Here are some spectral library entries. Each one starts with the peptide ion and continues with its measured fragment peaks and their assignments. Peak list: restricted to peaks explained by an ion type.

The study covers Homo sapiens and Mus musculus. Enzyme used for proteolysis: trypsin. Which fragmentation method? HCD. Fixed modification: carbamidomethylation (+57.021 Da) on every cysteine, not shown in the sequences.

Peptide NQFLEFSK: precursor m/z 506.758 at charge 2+
120.0806		33 [Imm-F]
129.1022		61 [y1-H2O]
130.0860		16 [y1-NH3]
147.1128		33 [y1]
216.1355		10 [y2-H2O]
226.0818		46 [b2-NH3]
233.1654		10 [int(FL-CO)]
234.1446		48 [y2]
243.1091		43 [b2]
243.1352		10 [int(LE)]
261.1609		14 [int(FL)]
372.1923		6 [int(FLE-H2O)]
373.1505		6 [b3-NH3]
381.2128		59 [y3]
390.2034		22 [int(FLE)]
440.7318		23 [y7-H2O^2]
492.2447		27 [y4-H2O]
510.2568		47 [y4]
605.3254		6 [y5-H2O]
623.3394		78 [y5]
752.3944		7 [y6-H2O]
770.4077		100 [y6]
881.4412		12 [y7-NH3]
Conf.: 99%

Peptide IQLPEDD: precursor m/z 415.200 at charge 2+
116.0342		10 [y1-H2O]
134.0446		74 [y1]
214.1551		4 [a2]
225.1230		12 [b2-NH3]
231.0615		12 [y2-H2O]
242.1498		100 [b2]
249.0716		26 [y2]
322.1786		3 [int(LPE-H2O)]
324.1195		7 [int(PED-H2O)]
339.2033		5 [int(QLP)]
340.1868		10 [int(LPE)]
342.1295		22 [int(PED)]
355.2337		30 [b3]
452.2863		4 [b4]
455.2100		7 [int(LPED)]
457.1576		4 [y4-H2O]
468.2445		3 [int(QLPE)]
475.1652		3 [y4]
Conf.: 95%